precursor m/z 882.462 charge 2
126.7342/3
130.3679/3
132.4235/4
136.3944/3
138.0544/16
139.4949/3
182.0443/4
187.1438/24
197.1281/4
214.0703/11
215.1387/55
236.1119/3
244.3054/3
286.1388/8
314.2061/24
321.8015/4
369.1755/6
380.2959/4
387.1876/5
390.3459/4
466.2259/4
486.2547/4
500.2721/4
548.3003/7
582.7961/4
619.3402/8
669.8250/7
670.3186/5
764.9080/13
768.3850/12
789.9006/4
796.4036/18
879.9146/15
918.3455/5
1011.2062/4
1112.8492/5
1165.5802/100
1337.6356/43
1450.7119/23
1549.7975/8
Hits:
1. TLVLD[+57.0215]PTNAYASQSVK - 40%
2. anything else - 60%
Neutral mass: 1762.909 Da
Annotated peaks: 187.1438: a2 | 197.1281: b2-H2O | 215.1387: b2 | 286.1388: internal LD[+57.0215] | 314.2061: b3 | 548.3003: y5 | 619.3402: y6 | 1165.5802: y11 | 1337.6356: y12 | 1450.7119: y13 | 1549.7975: y14

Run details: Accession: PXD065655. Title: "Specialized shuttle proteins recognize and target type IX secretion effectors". Source organism: Flavobacterium johnsoniae. Recorded for this sample: strain: CJ1827 (streptomycin-resistant derivative of ATCC 17061); material: cell lysate; medium: Casitone Yeast Extract (CYE); extract: anti-GFP co-immunoprecipitation after DSSO cross-linking. For digestion, trypsin was used. Instrument: Q Exactive Plus. Charge deconvolution was applied to those fragments whose charge was readable.